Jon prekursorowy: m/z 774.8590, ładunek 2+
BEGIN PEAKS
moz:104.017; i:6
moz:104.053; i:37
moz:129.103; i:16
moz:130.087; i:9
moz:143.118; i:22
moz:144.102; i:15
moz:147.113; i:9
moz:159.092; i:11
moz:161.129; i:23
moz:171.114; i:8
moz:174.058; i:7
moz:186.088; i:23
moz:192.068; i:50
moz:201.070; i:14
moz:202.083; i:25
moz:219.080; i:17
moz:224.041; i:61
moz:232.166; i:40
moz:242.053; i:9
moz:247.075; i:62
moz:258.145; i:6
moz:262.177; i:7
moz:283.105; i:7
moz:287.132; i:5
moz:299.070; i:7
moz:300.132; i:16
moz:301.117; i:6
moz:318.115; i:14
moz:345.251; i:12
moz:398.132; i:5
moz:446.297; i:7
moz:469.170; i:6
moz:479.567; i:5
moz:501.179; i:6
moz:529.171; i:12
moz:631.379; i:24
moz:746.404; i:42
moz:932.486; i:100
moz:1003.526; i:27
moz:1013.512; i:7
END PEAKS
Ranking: no confident match
Measured neutral mass: 1547.703 Da

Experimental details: The biological source of the sample is Bacillus subtilis subsp. subtilis str. 168. Sample details: strain: 168. Enzyme used for proteolysis: trypsin. What were the spectra measured on? Q Exactive.